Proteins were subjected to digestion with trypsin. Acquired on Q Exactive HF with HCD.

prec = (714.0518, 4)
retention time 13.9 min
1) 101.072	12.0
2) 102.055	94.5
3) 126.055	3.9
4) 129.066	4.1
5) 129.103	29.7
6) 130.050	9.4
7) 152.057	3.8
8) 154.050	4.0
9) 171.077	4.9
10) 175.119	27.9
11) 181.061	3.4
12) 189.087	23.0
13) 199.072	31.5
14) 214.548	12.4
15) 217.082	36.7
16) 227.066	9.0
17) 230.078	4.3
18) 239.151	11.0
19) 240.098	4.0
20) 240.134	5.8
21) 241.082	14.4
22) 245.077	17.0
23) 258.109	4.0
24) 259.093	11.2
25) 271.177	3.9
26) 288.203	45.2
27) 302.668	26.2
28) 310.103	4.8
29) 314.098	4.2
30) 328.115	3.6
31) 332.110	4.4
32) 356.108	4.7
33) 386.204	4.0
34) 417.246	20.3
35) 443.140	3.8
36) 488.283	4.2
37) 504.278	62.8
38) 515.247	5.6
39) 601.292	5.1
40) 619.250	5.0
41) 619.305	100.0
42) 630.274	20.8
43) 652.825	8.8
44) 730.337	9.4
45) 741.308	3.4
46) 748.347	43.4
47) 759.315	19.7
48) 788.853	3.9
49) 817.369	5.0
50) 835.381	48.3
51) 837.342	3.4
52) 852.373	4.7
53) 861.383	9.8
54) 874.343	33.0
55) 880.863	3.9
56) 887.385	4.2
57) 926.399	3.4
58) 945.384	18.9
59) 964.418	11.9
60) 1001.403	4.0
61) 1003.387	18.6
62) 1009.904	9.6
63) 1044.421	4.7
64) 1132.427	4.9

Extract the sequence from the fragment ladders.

Since the precursor at m/z 714.0518 has charge 4+, its neutral mass is 2852.178 Da.

Series: y; read from: C-terminus; start: water plus a proton (19.018):
y1 175.119: +156.101 = R
y2 288.203: +113.084 = L/I
y3 417.246: +129.043 = E
y4 504.278: +87.032 = S
y5 619.305: +115.027 = D
y6 748.347: +129.042 = E
y7 835.381: +87.034 = S
y8 964.418: +129.037 = E
From the final y ion to the full peptide (MH+): 1888.77 = a gap, not read here

b series (read from the N-terminus; start 1.007, a proton):
b? 386.204: +385.197 = a gap, not read here
b? 515.247: +129.043 = E
b? 630.274: +115.027 = D
b? 759.315: +129.041 = E
b? 874.343: +115.028 = D
b? 1003.387: +129.044 = E
b? 1132.427: +129.040 = E

From b 1132.427, y 964.418 and the neutral mass: 757.35 = a gap, not read here

These steps get as far as (385.197 Da)EDEDEE(757.35 Da)ESEDSELR, leaving the gaps open. I and L are not distinguished.

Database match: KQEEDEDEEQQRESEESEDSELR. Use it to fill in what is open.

KQE accounts for the 385.197 gap (calc. 385.196).
QQRESE accounts for the 757.35 gap (calc. 757.335).
Total: 2852.170 Da calculated, 2852.178 Da from the precursor.

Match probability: 99%
Fragment annotation: 101.072 Q immonium; 102.055 E immonium; 175.119 y1; 189.087 int ES-CO; 199.072 int ES-H2O; 217.082 int ES; 227.066 int ED-H2O; 239.151 b2-H2O; 240.098 int QE-H2O; 240.134 b2-NH3; 241.082 int EE-H2O; 245.077 int ED; 258.109 int QE; 259.093 int EE; 271.177 y2-NH3; 288.203 y2; 314.098 int SED-H2O; 332.110 int SED; 386.204 b3; 417.246 y3; 504.278 y4; 515.247 b4; 601.292 y5-H2O; 619.305 y5; 630.274 b5; 730.337 y6-H2O; 741.308 b6-H2O; 748.347 y6; 759.315 b6; 817.369 y7-H2O; 835.381 y7; 837.342 b13²⁺; 852.373 y14-H2O²⁺; 861.383 y14²⁺; 874.343 b7; 880.863 b14²⁺; 945.384 b15²⁺; 964.418 y8; 1001.403 b16-NH3²⁺; 1003.387 b8; 1009.904 b16²⁺; 1044.421 b17-H2O²⁺; 1132.427 b9